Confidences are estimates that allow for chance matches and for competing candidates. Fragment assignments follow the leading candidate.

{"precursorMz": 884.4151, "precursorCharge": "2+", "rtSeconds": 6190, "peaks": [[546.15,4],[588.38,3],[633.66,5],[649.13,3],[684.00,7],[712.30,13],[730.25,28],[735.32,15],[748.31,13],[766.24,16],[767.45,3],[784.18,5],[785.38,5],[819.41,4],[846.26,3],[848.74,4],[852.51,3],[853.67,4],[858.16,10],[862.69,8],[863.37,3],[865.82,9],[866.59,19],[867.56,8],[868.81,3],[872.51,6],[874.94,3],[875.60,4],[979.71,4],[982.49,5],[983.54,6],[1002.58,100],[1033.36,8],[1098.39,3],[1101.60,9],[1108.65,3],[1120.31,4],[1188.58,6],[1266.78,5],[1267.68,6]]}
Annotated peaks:
y6	588.38
b6-H2O	649.13
y7	735.32
b7-H2O	748.31
b7	766.24
b8	863.37
y10	1002.58
b10	1033.36
y11	1101.60
y12	1188.58
Peptide matches:
1. DDM(ox)TTSVPGIFAAGDVR [very likely]
Modified residues: oxidation on M3 | Calculated monoisotopic mass: 1766.8145 Da | Precursor mass error: +0.6 ppm | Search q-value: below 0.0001 | Measured neutral mass: 1766.816 Da | Order not fixed by the main ion series: D1-T5, G9-I10, A12-R17

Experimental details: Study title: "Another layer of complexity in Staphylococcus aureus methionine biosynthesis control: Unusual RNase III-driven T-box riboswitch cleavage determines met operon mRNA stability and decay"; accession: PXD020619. Origin (species): Staphylococcus aureus subsp. aureus str. Newman. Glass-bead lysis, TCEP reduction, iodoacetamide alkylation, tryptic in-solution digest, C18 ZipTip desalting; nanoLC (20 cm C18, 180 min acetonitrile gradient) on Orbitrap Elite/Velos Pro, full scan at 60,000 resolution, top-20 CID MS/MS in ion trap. Recorded for this sample: strain: Newman; material: cells; medium: chemically defined medium without methionine; treatment: methionine addition after methionine deprivation; dose: 10 mM methionine; time: 60 min after methionine addition; method: Orbitrap Elite, label-free. Enzyme: trypsin. Tandem mass spectra were obtained by CID. Low-resolution MS/MS; allow 0.5 m/z on fragment masses.